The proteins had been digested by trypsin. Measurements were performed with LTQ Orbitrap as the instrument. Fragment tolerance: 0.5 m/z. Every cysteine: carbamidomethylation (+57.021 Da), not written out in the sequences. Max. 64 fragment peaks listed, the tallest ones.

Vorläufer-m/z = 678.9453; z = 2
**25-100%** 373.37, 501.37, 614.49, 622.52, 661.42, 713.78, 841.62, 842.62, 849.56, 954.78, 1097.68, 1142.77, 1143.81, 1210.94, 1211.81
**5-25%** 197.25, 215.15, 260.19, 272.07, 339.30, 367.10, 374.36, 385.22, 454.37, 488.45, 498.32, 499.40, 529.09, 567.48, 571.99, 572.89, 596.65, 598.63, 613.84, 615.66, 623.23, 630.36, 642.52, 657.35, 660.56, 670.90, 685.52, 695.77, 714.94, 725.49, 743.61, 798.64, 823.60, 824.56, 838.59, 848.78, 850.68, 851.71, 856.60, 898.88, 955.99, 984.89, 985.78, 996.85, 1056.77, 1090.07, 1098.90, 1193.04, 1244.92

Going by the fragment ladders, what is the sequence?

The precursor at m/z 678.9453 with charge 2+ has a neutral mass of 1355.876 Da.

The y ladder begins at 19.018 (water plus a proton) and is read from the C-terminus:
y2 260.19: +241.17 = perhaps K/Q + L/I (order unknown)
y3 373.37: +113.18 = L/I
y4 501.37: +128.00 = K/Q
y5 614.49: +113.12 = L/I
y6 713.78: +99.29 = V
y7 841.62: +127.84 = K/Q
y8 954.78: +113.16 = L/I
y10 1142.77: +187.99 = perhaps G + M, or S + T (order unknown)
Spacing between the final y ion and MH+: 214.11 = perhaps D + V, or L/I + T (order unknown)

From a start of one proton (1.007), the b ions read from the N-terminal end:
b2 215.15: +214.14 = perhaps D + V, or L/I + T (order unknown)
b? 743.61: +528.46 = an open gap
b? 856.60: +112.99 = L/I
b? 984.89: +128.29 = K/Q
b? 1097.68: +112.79 = L/I
b? 1210.94: +113.26 = L/I
MH+ less water exceeds the last b ion by 127.93, corresponding to K/Q

What the steps support is {214.14}{187.99}L(K/Q)VL(K/Q)LL(K/Q); they leave the rest open. Each L may be isoleucine.

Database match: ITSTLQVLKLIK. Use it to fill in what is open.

IT weighs 214.132, for the gap of 214.14.
ST weighs 188.080, for the gap of 187.99.
The whole peptide comes to 1355.875 Da, against 1355.876 measured.

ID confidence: 99%
Fragment assignments: b(2)-H2O+ (197.25), b(2)+ (215.15), y(2)+ (260.19), y(3)+ (373.37), y(3)+ M+1 (374.36), b(4)-H2O+ (385.22), a(5)+ (488.45), b(5)-H2O+ (498.32), y(4)+ (501.37), y(10)++ (571.99), y(5)-H2O+ (596.65), y(5)+ (614.49), y(11)++ (622.52), y(6)+ (713.78), y(6)+ M+1 (714.94), b(7)-H2O+ (725.49), b(7)+ (743.61), y(7)-NH3+ (824.56), b(8)-H2O+ (838.59), y(7)+ (841.62), y(7)+ M+1 (842.62), b(8)+ (856.60), y(8)+ (954.78), b(9)+ (984.89), b(9)+ M+1 (985.78), b(10)+ (1097.68), y(10)+ (1142.77), y(10)+ M+1 (1143.81), b(11)-H2O+ (1193.04), b(11)+ (1210.94), b(11)+ M+1 (1211.81)